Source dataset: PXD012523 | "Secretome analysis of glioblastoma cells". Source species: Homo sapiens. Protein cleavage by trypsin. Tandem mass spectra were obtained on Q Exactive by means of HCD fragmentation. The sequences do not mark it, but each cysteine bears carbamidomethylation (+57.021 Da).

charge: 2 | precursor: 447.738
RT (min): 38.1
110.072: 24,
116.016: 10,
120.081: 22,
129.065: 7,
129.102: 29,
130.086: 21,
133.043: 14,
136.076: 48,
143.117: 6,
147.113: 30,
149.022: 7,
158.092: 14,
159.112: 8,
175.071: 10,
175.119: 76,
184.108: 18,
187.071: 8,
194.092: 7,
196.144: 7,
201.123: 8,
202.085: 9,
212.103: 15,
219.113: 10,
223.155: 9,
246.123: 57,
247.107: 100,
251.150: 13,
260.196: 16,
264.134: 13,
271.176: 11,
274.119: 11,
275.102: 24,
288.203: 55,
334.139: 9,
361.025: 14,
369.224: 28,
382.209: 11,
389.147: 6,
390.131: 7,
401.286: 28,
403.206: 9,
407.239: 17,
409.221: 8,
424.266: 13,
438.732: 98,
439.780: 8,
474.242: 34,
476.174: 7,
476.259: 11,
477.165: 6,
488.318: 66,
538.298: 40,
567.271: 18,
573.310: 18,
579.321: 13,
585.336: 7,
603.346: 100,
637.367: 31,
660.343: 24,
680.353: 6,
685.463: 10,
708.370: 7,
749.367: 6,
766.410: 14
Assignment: QYDSILR
Probability: 99%
Modified residues: none
Explained intensity: 43%
Bond coverage: 6 of 6
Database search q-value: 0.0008
Measured neutral mass: 893.461 Da
Order taken from the database: none
Ion assignments:
175.119 y1
288.203 y2
401.286 y3
488.318 y4
603.346 y5
766.410 y6
158.092 y1-NH3
271.176 y2-NH3
585.336 y5-H2O
274.119 b2-H2O
275.102 b2-NH3
389.147 b3-H2O
390.131 b3-NH3
476.174 b4-H2O
477.165 b4-NH3
264.134 a2
438.732 precursor-H2O++
201.123 internal-SI
136.076 imm. Y